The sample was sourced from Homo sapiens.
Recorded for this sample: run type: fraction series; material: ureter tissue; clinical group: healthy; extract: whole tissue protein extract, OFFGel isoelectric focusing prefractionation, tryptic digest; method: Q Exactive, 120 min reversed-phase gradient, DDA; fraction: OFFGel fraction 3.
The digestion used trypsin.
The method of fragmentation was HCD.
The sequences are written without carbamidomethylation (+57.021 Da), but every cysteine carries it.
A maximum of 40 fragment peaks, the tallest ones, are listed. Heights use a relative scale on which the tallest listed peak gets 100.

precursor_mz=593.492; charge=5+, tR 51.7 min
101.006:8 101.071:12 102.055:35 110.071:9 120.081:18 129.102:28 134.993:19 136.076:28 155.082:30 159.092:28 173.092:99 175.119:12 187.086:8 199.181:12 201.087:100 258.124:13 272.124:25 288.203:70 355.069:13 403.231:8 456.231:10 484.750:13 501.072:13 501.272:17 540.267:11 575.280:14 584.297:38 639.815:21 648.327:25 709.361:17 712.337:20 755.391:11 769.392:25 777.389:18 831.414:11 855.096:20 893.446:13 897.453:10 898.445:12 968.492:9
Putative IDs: {"AEAEAWYQTKFETLQAQAGKHGDDLR": 0.99}
Mods: none; Calculated mass: 2962.4209 Da; Matched intensity: 77%; Protein match: Keratin, type II cytoskeletal 7 (KRT7, P08729); Organism: Homo sapiens; Measured neutral mass: 2962.424 Da
Annotation: immonium Q at 101.071, immonium E at 102.055, immonium H at 110.071, immonium F at 120.081, immonium Y at 136.076, immonium W at 159.092, a_2 at 173.092, y_1 at 175.119, b_2 at 201.087, internal AW at 258.124, b_3 at 272.124, y_2 at 288.203, y_3 at 403.231, y_9^2 at 484.750, y_10-NH3^2 at 540.267, y_5 at 575.280, y_11^2 at 584.297, y_12-NH3^2 at 639.815, y_12^2 at 648.327, y_6 at 712.337, y_14^2 at 755.391, y_20^3 at 769.392, y_21^3 at 831.414, y_22^3 at 855.096, y_16^2 at 893.446, y_8 at 897.453, y_9 at 968.492